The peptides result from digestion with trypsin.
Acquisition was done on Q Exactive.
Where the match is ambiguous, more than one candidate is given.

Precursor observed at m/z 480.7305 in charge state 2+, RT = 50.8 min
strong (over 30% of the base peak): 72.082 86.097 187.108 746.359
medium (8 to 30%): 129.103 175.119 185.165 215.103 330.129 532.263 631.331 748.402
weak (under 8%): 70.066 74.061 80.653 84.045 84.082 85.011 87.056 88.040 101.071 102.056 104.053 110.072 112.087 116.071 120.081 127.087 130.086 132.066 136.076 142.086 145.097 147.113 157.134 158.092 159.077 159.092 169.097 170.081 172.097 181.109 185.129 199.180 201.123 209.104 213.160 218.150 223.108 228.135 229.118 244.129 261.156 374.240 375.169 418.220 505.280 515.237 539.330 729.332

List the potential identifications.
{"DVDVNGWR": 0.99}

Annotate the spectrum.
72.08 [imm(V)]; 87.06 [imm(N)]; 88.04 [a1]; 112.09 [imm(R-NH3)]; 158.09 [y1-NH3]; 159.09 [imm(W)]; 175.12 [y1]; 187.11 [a2]; 215.10 [b2]; 330.13 [b3]; 418.22 [y3]; 515.24 [y4-NH3]; 532.26 [y4]; 631.33 [y5]; 729.33 [y6-NH3]; 746.36 [y6]

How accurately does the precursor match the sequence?
Taking 480.7303 as the calculated m/z, the error equals +0.4 ppm.

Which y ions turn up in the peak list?
y1, y3, y4, y5 and y6.

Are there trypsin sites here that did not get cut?
Missed cleavages: none.